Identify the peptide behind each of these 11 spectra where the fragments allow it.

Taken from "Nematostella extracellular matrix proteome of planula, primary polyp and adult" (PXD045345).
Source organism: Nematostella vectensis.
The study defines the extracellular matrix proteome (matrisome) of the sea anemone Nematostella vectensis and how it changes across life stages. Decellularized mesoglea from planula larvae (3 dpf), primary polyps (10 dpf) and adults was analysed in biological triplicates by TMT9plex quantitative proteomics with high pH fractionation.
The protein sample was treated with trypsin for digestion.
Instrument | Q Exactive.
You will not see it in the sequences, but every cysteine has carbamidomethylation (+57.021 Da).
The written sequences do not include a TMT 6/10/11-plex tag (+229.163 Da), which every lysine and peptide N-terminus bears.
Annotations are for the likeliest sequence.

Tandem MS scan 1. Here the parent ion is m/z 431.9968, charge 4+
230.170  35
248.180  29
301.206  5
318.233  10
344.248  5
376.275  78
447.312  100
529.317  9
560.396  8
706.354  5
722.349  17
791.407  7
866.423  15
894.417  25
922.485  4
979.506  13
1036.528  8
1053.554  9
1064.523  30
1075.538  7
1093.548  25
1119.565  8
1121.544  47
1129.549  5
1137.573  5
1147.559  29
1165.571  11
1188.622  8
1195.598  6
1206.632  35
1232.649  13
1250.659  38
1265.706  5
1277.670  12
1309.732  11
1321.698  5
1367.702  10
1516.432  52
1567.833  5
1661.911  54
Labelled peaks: none made
Possible sequences: unidentified
Measured neutral mass: 1723.958 Da

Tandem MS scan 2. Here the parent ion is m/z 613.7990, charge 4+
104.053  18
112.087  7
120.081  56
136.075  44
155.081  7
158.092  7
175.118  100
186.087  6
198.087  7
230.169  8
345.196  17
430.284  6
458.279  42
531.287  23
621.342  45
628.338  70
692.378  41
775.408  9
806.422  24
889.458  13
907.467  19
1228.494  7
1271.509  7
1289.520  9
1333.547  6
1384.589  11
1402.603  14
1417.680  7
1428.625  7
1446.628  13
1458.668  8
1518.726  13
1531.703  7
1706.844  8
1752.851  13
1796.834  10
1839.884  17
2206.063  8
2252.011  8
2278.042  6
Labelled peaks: none made
Possible sequences: none found
Measured neutral mass: 2451.167 Da

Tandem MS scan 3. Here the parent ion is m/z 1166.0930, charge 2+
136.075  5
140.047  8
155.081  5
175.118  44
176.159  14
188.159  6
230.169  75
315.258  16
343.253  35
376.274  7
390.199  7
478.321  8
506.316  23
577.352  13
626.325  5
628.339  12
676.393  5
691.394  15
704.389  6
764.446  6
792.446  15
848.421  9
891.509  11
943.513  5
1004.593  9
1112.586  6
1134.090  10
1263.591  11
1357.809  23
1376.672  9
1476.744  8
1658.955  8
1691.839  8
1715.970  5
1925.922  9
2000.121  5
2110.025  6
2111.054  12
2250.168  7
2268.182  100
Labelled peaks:
| m/z | ion |
|---|---|
| 175.12 | y1+ +R |
| 628.34 | y6+ |
| 343.25 | b1+ +L |
| 506.32 | b2+ +Y |
| 577.35 | b3+ +A |
| 691.39 | b4+ +N |
| 792.45 | b5+ +T |
| 891.51 | b6+ +V |
| 1004.59 | b7+ +L |
| 1263.59 | y13-CH4SO+ |
| 1376.67 | y14-CH4SO+ |
| 315.26 | a1+ |
| 478.32 | a2+ |
| 764.45 | a5+ |
| 1134.09 | precursor-CH4SO++ |
| 136.08 | Imm-Y |
| 230.17 | intact tag |
Possible sequences:
1) LYANTVLSGGSTM[+15.9949]YPGIADR (0.80)
2) LYANTVLSGGSTMYP[+15.9949]GIADR (0.10)
The peaks do not settle the modification site.
Measured neutral mass: 2330.171 Da

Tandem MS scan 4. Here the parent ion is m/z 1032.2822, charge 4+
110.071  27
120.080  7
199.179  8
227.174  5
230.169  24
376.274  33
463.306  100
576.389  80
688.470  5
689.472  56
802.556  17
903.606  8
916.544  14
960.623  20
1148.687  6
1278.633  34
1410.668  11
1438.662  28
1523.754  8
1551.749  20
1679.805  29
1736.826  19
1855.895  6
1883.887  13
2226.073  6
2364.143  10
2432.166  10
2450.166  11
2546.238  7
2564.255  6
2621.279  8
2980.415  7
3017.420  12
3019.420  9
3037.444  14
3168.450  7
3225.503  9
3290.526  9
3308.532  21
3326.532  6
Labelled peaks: none made
Possible sequences: no reliable match
Measured neutral mass: 4125.100 Da

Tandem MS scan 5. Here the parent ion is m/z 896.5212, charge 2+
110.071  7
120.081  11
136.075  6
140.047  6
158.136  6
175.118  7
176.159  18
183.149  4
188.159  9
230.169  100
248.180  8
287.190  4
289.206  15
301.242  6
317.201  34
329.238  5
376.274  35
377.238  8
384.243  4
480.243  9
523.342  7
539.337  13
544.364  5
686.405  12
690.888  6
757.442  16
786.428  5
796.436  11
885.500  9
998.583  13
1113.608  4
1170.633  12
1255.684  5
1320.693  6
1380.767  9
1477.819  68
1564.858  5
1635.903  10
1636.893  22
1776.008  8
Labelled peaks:
| m/z | ion |
|---|---|
| 376.27 | y1+ +K |
| 523.34 | y2+ +F |
| 329.24 | b1+ +V |
| 786.43 | b6+ |
| 301.24 | a1+ |
| 120.08 | Imm-F |
| 230.17 | intact tag |
Possible sequences:
1) VGNNTAIQELFK (0.85)
2) anything else (0.15)
Modified residues: only the fixed ones
Bonds covered: 4 of 11
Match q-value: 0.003
Source protein: Tubulin beta chain (NEMVEDRAFT_v1g196813, A7RGG3)
Residues: 370-381
Measured neutral mass: 1791.028 Da
Cleavage: one end was not made by the enzyme

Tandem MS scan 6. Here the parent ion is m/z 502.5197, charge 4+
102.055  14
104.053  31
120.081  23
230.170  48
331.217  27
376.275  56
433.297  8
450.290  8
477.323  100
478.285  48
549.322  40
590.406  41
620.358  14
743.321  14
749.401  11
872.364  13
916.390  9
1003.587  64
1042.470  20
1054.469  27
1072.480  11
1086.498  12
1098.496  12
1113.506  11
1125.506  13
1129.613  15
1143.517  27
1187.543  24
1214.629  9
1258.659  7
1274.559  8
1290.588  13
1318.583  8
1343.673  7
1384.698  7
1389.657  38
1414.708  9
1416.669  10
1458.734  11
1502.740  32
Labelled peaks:
| m/z | ion |
|---|---|
| 376.28 | y1+ +K |
| 477.32 | y2+ +T |
| 590.41 | y3+ +L |
| 1258.66 | y9+ |
| 1458.73 | y11+ +AE |
| 331.22 | b1+ +T |
| 478.29 | b2+ +F |
| 549.32 | b3+ +A |
| 620.36 | b4+ +A |
| 749.40 | b5+ +E |
| 916.39 | b6+ +E[+37.9469] |
| 1187.54 | b9+ +ISA |
| 1318.58 | b10+ +M |
| 1098.50 | b8-H2O+ |
| 450.29 | a2+ |
| 1290.59 | a10+ |
| 102.06 | Imm-E |
| 104.05 | Imm-M |
| 120.08 | Imm-F |
| 230.17 | intact tag |
Possible sequences:
1) TFAAEEISAMVLTK + a calcium ion in place of two protons (+37.947 Da) (site open) (0.90)
Source protein: Endoplasmic reticulum chaperone BIP (NEMVEDRAFT_v1g216823, A7SSL5)
Residues: 143-156
Measured neutral mass: 2006.050 Da

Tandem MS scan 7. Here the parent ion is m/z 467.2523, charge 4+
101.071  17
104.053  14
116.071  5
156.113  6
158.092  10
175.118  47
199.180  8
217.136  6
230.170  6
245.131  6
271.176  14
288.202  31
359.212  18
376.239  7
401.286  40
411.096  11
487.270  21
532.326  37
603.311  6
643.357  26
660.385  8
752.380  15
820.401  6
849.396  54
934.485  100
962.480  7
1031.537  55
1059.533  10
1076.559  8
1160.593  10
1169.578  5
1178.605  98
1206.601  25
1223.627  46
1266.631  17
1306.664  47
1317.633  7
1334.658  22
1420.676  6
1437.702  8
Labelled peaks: none made
Possible sequences: no reliable match
Measured neutral mass: 1864.980 Da

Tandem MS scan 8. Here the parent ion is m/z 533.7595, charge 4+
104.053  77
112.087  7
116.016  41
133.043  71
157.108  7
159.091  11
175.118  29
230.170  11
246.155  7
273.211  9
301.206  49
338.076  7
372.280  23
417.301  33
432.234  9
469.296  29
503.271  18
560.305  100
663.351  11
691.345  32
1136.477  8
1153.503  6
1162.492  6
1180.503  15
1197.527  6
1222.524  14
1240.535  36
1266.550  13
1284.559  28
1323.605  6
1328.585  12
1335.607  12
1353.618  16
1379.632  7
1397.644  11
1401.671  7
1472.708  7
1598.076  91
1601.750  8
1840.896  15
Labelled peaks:
| m/z | ion |
|---|---|
| 175.12 | y1+ +R |
| 246.16 | y2+ +A |
| 432.23 | y3+ +W |
| 503.27 | y4+ +A |
| 1328.59 | y12+ |
| 301.21 | b1+ +A |
| 560.31 | b3+ +VC |
| 691.35 | b4+ +M |
| 157.11 | y1-H2O+ |
| 273.21 | a1+ |
| 372.28 | a2+ |
| 663.35 | a4+ |
| 104.05 | Imm-M |
| 112.09 | Imm-R-NH3 |
| 133.04 | Imm-C(cam) |
| 159.09 | Imm-W |
| 230.17 | intact tag |
Possible sequences:
1) AVCMLSNTTAIAEAWAR, carrying a calcium ion in place of two protons (+37.947 Da) at an undetermined site (0.90)
Measured neutral mass: 2131.009 Da

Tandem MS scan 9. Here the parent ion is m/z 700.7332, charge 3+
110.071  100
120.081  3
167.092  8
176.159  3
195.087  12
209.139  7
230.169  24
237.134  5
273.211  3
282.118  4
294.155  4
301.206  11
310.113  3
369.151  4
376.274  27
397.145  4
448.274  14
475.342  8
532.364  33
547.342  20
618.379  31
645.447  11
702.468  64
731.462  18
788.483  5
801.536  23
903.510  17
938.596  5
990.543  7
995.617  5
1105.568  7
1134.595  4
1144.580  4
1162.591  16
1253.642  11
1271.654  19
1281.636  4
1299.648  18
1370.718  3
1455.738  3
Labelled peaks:
| m/z | ion |
|---|---|
| 376.27 | y1+ +K |
| 475.34 | y2+ +V |
| 532.36 | y3+ +G |
| 645.45 | y4+ +L |
| 702.47 | y5+ +G |
| 801.54 | y6+ +V |
| 938.60 | y7+ +H |
| 995.62 | y8+ +G |
| 301.21 | b1+ +A |
| 448.27 | b2+ +F |
| 547.34 | b3+ +V |
| 618.38 | b4+ +A |
| 731.46 | b5+ +I |
| 788.48 | b6+ +G |
| 903.51 | b7+ +D |
| 990.54 | b8+ +S |
| 1105.57 | b9+ +N[+0.9840] |
| 1162.59 | b10+ +G |
| 1299.65 | b11+ +H |
| 1455.74 | b13+ +VG |
| 1144.58 | b10-H2O+ |
| 1281.64 | b11-H2O+ |
| 273.21 | a1+ |
| 1134.60 | a10+ |
| 1271.65 | a11+ |
| 167.09 | internal-GH-CO |
| 195.09 | internal-GH |
| 209.14 | internal-HV-CO |
| 237.13 | internal-HV |
| 294.16 | internal-GHV |
| 310.11 | internal-N[+0.9840]GH |
| 397.15 | internal-SN[+0.9840]GH |
| 110.07 | Imm-H |
| 120.08 | Imm-F |
| 230.17 | intact tag |
Possible sequences:
1) AFVAIGDSN[+0.9840]GHVGLGVK (0.99)
Modified residues: deamidation on N9
Bonds covered: 16 of 16
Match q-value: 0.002
Source protein: Small ribosomal subunit protein uS5 (NEMVEDRAFT_v1g178799, A7RJJ7)
Residues: 110-126
Measured neutral mass: 2099.178 Da

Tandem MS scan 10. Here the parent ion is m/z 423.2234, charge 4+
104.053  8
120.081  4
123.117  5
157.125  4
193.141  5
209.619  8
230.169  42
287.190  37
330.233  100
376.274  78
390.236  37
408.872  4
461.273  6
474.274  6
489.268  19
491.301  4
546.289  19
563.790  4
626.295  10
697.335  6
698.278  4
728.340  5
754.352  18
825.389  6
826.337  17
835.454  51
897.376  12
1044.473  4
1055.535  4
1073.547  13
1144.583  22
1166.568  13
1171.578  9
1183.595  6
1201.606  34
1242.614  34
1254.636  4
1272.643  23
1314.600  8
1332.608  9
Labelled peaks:
| m/z | ion |
|---|---|
| 376.27 | y1+ +K |
| 1073.55 | y8+ |
| 1144.58 | y9+ +A |
| 1201.61 | y10+ +G |
| 1272.64 | y11+ +A |
| 287.19 | b1+ +G |
| 489.27 | b3+ +MA |
| 546.29 | b4+ +G |
| 1314.60 | b12+ |
| 1055.54 | y8-H2O+ |
| 563.79 | y9-H2O++ |
| 1183.60 | y10-H2O+ |
| 1254.64 | y11-H2O+ |
| 390.24 | a2+ |
| 461.27 | a3+ |
| 104.05 | Imm-M |
| 120.08 | Imm-F |
| 230.17 | intact tag |
Possible sequences:
1) GMAGAGVLAGFDK with a calcium ion in place of two protons (+37.947 Da) (unlocalised) (0.90)
Measured neutral mass: 1688.864 Da

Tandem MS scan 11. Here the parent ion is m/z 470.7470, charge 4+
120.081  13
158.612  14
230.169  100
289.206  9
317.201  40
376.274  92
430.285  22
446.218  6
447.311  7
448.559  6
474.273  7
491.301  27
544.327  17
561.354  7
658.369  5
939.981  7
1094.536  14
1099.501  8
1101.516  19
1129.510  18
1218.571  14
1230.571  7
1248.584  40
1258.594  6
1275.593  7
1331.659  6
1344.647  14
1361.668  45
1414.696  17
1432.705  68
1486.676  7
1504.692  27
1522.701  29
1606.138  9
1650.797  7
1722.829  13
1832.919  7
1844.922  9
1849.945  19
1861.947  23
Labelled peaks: none made
Possible sequences: unassigned
Measured neutral mass: 1878.959 Da